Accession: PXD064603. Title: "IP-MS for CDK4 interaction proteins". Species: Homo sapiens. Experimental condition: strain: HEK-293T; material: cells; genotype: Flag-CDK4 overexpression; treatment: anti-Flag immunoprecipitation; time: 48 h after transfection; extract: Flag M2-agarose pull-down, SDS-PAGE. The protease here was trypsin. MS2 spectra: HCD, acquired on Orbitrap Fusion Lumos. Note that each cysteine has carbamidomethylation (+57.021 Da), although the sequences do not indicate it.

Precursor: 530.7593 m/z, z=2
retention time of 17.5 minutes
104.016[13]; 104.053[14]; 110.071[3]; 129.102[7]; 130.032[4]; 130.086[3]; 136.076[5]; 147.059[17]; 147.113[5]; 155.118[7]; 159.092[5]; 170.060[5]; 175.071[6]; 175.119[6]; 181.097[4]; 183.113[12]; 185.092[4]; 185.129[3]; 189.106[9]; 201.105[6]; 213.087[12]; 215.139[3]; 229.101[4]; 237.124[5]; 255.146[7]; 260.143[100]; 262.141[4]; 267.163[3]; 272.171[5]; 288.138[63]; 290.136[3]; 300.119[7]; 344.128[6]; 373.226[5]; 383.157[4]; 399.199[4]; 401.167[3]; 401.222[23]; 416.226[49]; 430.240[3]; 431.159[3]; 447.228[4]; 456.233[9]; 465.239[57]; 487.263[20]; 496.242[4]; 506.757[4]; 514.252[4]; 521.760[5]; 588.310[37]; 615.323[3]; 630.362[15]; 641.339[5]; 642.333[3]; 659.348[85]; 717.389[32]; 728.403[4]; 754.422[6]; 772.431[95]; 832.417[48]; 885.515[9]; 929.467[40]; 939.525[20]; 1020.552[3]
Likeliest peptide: MPDSTLPGSR - 99%
PTMs: none
Monoisotopic mass: 1059.5019 Da
Backbone bonds with an ion: 6 of 9
From protein: Prostaglandin F2 receptor negative regulator (PTGFRN, Q9P2B2)
Position in protein: 320-329
Taxon: Homo sapiens
Precursor neutral mass: 1059.504 Da
Identified fragments: 104.053 = imm. M, 175.119 = y1+, 201.105 = a2+, 229.101 = b2+, 300.119 = PDS internal, 344.128 = b3+, 399.199 = y4-NH3+, 401.167 = PDST internal, 416.226 = y4+, 431.159 = b4+, 456.233 = y9-H2O++, 465.239 = y9++, 514.252 = PDSTL internal, 630.362 = y6+, 717.389 = y7+, 832.417 = y8+, 929.467 = y9+